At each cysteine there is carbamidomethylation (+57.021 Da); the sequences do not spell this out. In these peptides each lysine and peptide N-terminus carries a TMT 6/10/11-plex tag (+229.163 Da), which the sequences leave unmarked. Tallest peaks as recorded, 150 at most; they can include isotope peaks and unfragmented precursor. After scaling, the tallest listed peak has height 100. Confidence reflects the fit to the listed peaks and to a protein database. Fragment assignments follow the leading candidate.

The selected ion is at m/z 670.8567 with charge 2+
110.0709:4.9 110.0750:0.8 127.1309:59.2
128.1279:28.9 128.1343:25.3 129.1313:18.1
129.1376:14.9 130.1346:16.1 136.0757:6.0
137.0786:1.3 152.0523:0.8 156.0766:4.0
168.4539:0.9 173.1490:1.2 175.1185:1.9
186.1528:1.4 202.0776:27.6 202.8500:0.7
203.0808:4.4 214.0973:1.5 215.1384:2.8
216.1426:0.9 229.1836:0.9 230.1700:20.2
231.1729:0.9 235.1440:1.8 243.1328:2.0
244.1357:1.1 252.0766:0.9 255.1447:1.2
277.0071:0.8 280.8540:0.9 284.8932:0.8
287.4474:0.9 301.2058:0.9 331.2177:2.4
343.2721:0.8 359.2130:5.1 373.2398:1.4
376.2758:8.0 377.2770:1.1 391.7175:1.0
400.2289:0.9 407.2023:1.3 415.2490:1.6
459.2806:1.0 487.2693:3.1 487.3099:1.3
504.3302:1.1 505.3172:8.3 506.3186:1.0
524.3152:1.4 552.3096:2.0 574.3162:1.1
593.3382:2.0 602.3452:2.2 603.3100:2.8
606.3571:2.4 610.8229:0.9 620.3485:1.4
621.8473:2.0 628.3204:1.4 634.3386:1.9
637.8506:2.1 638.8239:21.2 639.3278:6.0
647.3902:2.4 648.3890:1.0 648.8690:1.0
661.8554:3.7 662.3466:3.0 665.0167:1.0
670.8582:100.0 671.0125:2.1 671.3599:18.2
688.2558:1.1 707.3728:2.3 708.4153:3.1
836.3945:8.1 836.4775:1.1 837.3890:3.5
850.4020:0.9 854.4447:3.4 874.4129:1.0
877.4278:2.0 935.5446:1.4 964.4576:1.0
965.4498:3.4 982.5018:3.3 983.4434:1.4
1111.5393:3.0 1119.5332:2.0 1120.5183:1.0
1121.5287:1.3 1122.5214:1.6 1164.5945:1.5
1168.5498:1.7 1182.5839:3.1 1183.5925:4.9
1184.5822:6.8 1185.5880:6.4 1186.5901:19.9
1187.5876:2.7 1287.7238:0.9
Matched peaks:
- 127.1309: reporter
- 128.1279: reporter
- 128.1343: reporter
- 129.1313: reporter
- 129.1376: reporter
- 130.1346: reporter
- 230.1700: intact tag
- 231.1729: intact tag M+1
- 331.2177: a1
- 359.2130: b1
- 376.2758: y1
- 377.2770: y1 M+1
- 459.2806: a2
- 487.2693: b2
- 487.3099: y2-18
- 505.3172: y2
- 506.3186: y2 M+1
- 603.3100: y3-17
- 620.3485: y3
- 634.3386: b3
- 661.8554: precursor-18(2+)
- 662.3466: precursor-17(2+)
- 670.8582: precursor(2+)
- 671.3599: precursor(2+) M+1
- 707.3728: y4
- 836.3945: b5
- 854.4447: y5
- 965.4498: b6
- 982.5018: y6
Candidate sequences:
  EQFSDEK, confident
Modified residues: only the fixed ones
Formula: C53[13C]8H95N11[15N]2O20
Share of listed intensity explained: 64%
Bond coverage: 6 of 6
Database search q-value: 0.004
Precursor neutral mass: 1339.699 Da
Peptide ends: one end was not made by the enzyme
Stretches of unproven order: none

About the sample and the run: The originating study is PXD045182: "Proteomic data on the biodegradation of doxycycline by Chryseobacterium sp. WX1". The sample was obtained from Chryseobacterium sp. P567. Sample details: strain: WX1; material: cells; time: 24 h; medium: doxycycline degradation medium. Peptides were produced with trypsin as the protease. How were the spectra acquired? On Orbitrap Exploris 480, using HCD.